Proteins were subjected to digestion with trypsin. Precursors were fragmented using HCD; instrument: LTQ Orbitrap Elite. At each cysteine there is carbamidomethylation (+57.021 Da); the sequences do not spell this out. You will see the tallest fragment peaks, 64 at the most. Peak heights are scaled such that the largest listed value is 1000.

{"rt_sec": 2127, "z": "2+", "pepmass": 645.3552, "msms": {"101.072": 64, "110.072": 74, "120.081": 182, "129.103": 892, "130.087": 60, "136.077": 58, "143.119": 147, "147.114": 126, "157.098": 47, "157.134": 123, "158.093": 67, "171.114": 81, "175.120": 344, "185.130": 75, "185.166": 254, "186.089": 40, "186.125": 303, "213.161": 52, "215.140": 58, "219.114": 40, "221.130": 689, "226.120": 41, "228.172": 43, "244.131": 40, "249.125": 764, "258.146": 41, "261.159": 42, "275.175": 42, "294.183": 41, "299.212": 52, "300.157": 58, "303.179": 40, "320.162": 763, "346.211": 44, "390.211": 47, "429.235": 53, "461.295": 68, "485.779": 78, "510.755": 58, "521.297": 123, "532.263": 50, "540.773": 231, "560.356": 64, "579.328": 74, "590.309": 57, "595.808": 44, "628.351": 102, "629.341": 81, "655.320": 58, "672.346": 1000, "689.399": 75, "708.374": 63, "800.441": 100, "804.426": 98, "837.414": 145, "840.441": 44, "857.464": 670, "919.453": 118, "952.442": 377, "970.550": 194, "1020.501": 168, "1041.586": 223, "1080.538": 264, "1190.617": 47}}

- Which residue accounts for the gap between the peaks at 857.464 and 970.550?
  The separation is 113.086, consistent with leucine or isoleucine (L/I) at residue mass 113.084.

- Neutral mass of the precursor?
  (m/z − 1.00728) × 2 = 1288.696 Da.

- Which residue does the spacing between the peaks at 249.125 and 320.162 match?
  The separation is 71.037, consistent with alanine (A) at residue mass 71.037.

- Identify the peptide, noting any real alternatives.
  TFAIGKPNASQR
Certainty: 0.99

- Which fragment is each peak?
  {"101.072": "Q immonium", "120.081": "F immonium", "143.119": "internal IG-CO", "157.134": "internal AI-CO", "158.093": "y1-NH3", "171.114": "internal IG", "175.120": "y1", "185.130": "internal AI", "186.089": "internal NA", "186.125": "internal GK", "219.114": "internal FA", "221.130": "a2", "249.125": "b2", "299.212": "internal IGK", "303.179": "y2", "320.162": "b3", "390.211": "y3", "429.235": "y8²⁺", "485.779": "y9²⁺", "521.297": "y10²⁺", "655.320": "y6-NH3", "672.346": "y6", "800.441": "y7", "840.441": "y8-NH3", "857.464": "y8", "970.550": "y9", "1041.586": "y10"}

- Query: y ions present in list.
  y1, y2, y3, y6, y7, y8, y9 and y10.

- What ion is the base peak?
  At m/z 672.346: y6, corresponding to the last 6 residues (PNASQR), charge 1+.

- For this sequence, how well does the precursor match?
  Using the theoretical m/z of 645.3517, one obtains an error of +5.5 ppm.